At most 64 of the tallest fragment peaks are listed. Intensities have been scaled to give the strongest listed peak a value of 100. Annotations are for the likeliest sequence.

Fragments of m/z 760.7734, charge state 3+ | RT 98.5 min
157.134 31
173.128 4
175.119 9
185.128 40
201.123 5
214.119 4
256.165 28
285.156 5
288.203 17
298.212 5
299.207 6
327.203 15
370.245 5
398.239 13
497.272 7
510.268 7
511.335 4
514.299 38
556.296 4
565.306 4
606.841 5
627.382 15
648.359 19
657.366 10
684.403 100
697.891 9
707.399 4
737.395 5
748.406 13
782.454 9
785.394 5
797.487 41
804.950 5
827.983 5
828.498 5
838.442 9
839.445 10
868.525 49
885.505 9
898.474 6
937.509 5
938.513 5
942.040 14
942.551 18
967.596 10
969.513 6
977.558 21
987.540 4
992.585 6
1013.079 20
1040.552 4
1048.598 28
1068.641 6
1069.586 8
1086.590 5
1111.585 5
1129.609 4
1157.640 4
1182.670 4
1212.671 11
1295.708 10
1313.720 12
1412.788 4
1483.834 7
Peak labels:
| m/z | ion |
|---|---|
| 175.119 | y_1 +R |
| 288.203 | y_2 +L |
| 514.299 | y_4 +PE |
| 627.382 | y_5 +L |
| 684.403 | y_6 +G |
| 797.487 | y_7 +L |
| 868.525 | y_8 +A |
| 967.596 | y_9 +V |
| 1068.641 | y_10 +T |
| 827.983 | y_15++ |
| 885.505 | y_16++ +D |
| 942.040 | y_17++ +L |
| 977.558 | y_18++ +A |
| 1013.079 | y_19++ +A |
| 1048.598 | y_20++ +A |
| 185.128 | b_2 +AL |
| 256.165 | b_3 +A |
| 327.203 | b_4 +A |
| 398.239 | b_5 +A |
| 782.454 | b_8 +LDR |
| 992.585 | b_10 +PL |
| 1212.671 | b_12 +GY |
| 606.841 | b_12++ |
| 1313.720 | b_13 +T |
| 657.366 | b_13++ |
| 1412.788 | b_14 +V |
| 1483.834 | b_15 +A |
| 497.272 | y_4-NH3 |
| 1295.708 | b_13-H2O |
| 648.359 | b_13-H2O++ |
| 697.891 | b_14-H2O++ |
| 157.134 | a_2 |
| 299.207 | a_4 |
| 370.245 | a_5 |
| 173.128 | int. TV-CO |
| 201.123 | int. TV |
| 214.119 | int. AAA |
Ranking: {"ALAAALDRPLGYTVALGLPELR": "99%"}
Molecular formula: C104H174N28O29; Source protein: Aminotransferase (Pden_1818, A1B321); Taxon: Paracoccus denitrificans; Observed mass: 2279.298 Da; Stretches of unproven order: A1-L2, P9-L10, G11-Y12, P19-E20
Likely interfering peptide: AGMGPEVLADAQEAVTNIAYTR (3+), giving y_4 510.268, y_6 737.395, y_7 838.442, y_8 937.509

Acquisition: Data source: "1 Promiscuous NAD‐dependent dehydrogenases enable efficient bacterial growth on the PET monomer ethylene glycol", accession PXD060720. The origin of the sample is Paracoccus denitrificans SD1. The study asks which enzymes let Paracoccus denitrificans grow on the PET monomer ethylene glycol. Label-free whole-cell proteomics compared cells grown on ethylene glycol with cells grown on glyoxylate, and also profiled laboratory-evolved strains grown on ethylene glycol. Recorded for this sample: material: cells. Proteolysis was carried out with trypsin. Instrument used: Orbitrap Exploris 480. Fragmentation used: HCD.